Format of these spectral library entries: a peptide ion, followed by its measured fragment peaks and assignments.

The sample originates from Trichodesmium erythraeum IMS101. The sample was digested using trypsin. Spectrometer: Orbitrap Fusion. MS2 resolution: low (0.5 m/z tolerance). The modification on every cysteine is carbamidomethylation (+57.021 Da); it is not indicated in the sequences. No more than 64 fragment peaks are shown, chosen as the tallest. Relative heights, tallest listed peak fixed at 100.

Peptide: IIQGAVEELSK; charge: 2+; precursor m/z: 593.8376
129.0	6	y1-H2O
130.1	8	?
131.1	6	?
147.1	6	y1
148.9	6	?
173.1	9	?
175.1	8	?
177.1	5	?
185.0	6	?
199.1	26	a2
216.1	6	y2-H2O
221.0	21	?
229.0	5	?
238.9	7	?
240.1	6	?
242.1	5	?
243.1	5	?
257.1	5	?
268.9	8	?
281.0	10	?
285.0	57	?
286.0	17	?
298.9	16	?
299.9	7	?
344.8	6	?
347.2	6	y3
355.0	100	b3
356.0	53	?
358.1	5	?
401.8	6	?
418.9	13	?
419.9	7	?
421.0	7	?
436.1	6	?
438.1	13	?
451.1	5	?
453.6	7	?
466.1	7	b5-NH3
467.6	5	?
468.1	7	?
470.1	6	?
471.8	6	?
482.2	5	?
488.1	6	?
494.1	6	?
496.1	5	?
578.4	7	?
584.2	11	?
596.2	7	?
597.2	7	?
599.1	8	?
602.5	7	?
605.2	5	y5
607.2	6	?
632.3	7	?
645.3	13	?
704.3	8	y6
749.2	6	?
758.7	5	?
759.2	7	?
815.3	5	y8-NH3
832.3	14	y8
943.3	11	y9-NH3
961.3	6	?
P(correct): 0.99

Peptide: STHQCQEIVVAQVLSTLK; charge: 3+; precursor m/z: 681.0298
147.1	10	y1
171.0	13	b2-H2O
187.1	10	?
199.1	10	?
200.1	20	?
201.0	9	?
213.1	9	?
272.1	10	?
299.0	18	?
326.1	8	b3
361.2	13	y3
371.5	8	b6²⁺
412.2	15	?
419.0	9	?
427.6	14	?
430.1	8	y4-H2O or y8²⁺
436.1	28	b4-H2O or b7²⁺
436.6	18	?
437.1	8	?
448.2	44	y4
449.3	12	y4 isotope
454.1	20	b4
455.1	12	?
470.1	11	?
478.7	11	?
486.1	9	?
492.6	12	b8²⁺
493.1	12	?
511.2	14	?
512.2	10	?
542.2	9	b9²⁺
542.7	12	?
543.2	10	y5-H2O
561.2	40	y5
562.3	17	y5 isotope
614.2	17	b5
660.3	20	y6
683.1	9	?
742.2	17	b6
743.1	9	b6 isotope
770.4	9	y7-H2O
771.4	19	y7-NH3
772.4	12	y7-NH3 isotope
788.4	38	y7
789.3	18	y7 isotope
843.2	10	a7
844.2	8	?
854.2	9	b7-NH3
859.4	63	y8
860.4	45	?
871.2	100	b7
872.2	59	b7 isotope
873.3	20	?
956.4	11	a8
958.4	42	y9
959.5	28	y9 isotope
984.3	41	b8
985.3	49	?
986.3	13	?
1057.6	20	y10
1058.6	20	?
1083.4	31	b9
1084.4	30	?
1085.4	9	?
P(correct): 0.99

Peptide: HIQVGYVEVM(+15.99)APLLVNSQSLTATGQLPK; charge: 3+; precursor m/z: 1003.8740
183.1	30	?
211.1	38	?
223.1	25	a2
229.0	21	?
244.1	100	y2
296.1	20	?
324.1	36	?
357.2	24	y3
358.1	29	y7²⁺
361.2	26	b3-H2O
399.1	25	b7²⁺
478.2	25	b4
513.2	26	?
513.6	33	b9²⁺
535.2	20	b5
542.2	43	y5
586.7	44	b10²⁺
587.1	36	?
587.8	20	?
622.2	49	b11²⁺
622.7	18	?
623.2	19	?
626.2	75	y6-NH3
627.2	21	y6-NH3 isotope
643.2	41	y6
670.3	20	?
696.2	19	y7-H2O
698.3	64	b6
699.2	20	b6 isotope
714.3	23	y7
727.3	19	b13²⁺
754.2	20	?
769.3	28	a7
772.2	19	?
797.3	68	b7
798.4	26	b7 isotope
815.4	59	y8
816.4	19	y8 isotope
908.6	23	?
926.4	97	b8
927.5	33	b8 isotope
928.5	39	y9
959.5	23	?
960.5	31	?
973.3	18	?
997.4	18	y10-H2O or a9
1015.5	73	y10
1016.5	24	y10 isotope
1025.4	57	b9
1026.4	39	b9 isotope
1027.4	23	?
1108.5	24	?
1172.4	53	b10
1173.4	40	b10 isotope
1179.5	20	?
1181.5	19	?
1230.5	33	y12
1231.6	23	y12 isotope
1243.5	98	b11
1244.5	57	b11 isotope
1245.5	20	?
1344.6	42	y13
1345.6	39	y13 isotope
1454.6	21	?
P(correct): 0.99

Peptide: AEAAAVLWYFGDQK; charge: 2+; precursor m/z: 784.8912
135.9	33	imm Y
175.1	32	?
200.9	42	b2
227.1	27	?
228.2	31	?
258.0	36	?
272.0	33	b3
275.1	34	y2
313.1	23	?
330.1	33	?
343.1	23	b4
355.8	23	?
400.2	30	?
407.2	26	?
415.1	24	?
446.2	29	?
447.2	31	y4
468.2	25	?
485.3	31	?
487.1	32	?
511.1	25	?
542.2	24	?
552.1	33	?
554.2	26	?
555.1	35	?
557.8	26	?
561.2	23	?
567.1	27	?
574.5	42	?
594.2	41	y5
612.2	27	?
654.2	27	?
654.8	37	?
657.5	29	?
661.3	26	?
674.2	30	?
676.3	81	?
681.4	39	?
688.4	82	?
719.1	65	?
724.2	23	?
727.3	30	?
739.6	100	?
752.2	23	?
757.3	49	y6
758.2	88	?
766.1	27	?
770.9	27	?
772.5	34	?
774.1	32	?
791.1	50	?
795.3	28	?
801.8	28	?
804.1	57	?
812.6	68	?
817.5	29	?
833.4	31	?
852.4	30	?
856.5	25	?
927.9	26	?
999.0	27	?
1074.2	23	?
1156.6	27	?
1245.5	27	?
P(correct): 0.99

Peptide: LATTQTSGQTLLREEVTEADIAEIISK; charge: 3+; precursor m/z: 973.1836
129.0	38	y1-H2O
157.0	41	a2
173.0	33	?
175.1	40	?
185.0	88	b2
201.0	37	?
234.0	74	y2
286.1	49	b3
314.2	32	?
347.2	68	y3
369.1	39	?
371.1	33	?
413.1	34	?
417.1	37	?
424.1	34	?
429.1	45	?
431.1	38	?
452.1	32	?
460.3	36	y4
484.1	39	?
487.2	31	?
512.0	35	?
548.2	32	?
589.3	43	y5
660.3	31	y6
722.4	35	?
728.3	38	?
731.1	41	?
742.7	33	?
757.2	40	?
765.2	56	?
766.3	35	?
773.6	59	?
775.3	32	?
798.2	32	?
816.4	43	?
817.0	47	?
823.3	36	?
841.2	35	?
863.2	35	?
867.1	67	?
879.6	44	?
891.3	33	?
894.0	39	?
909.4	31	?
1002.2	44	?
1039.5	31	?
1064.3	34	?
1071.6	31	?
1088.4	36	y10
1108.0	38	y20²⁺
1114.5	34	?
1136.9	31	?
1151.5	59	?
1152.1	64	y21²⁺
1152.6	49	?
1193.5	32	?
1202.5	75	y22²⁺
1203.0	60	?
1214.5	35	?
1257.4	50	?
1258.1	32	?
1266.6	100	y23²⁺
1316.5	33	y24²⁺
P(correct): 0.99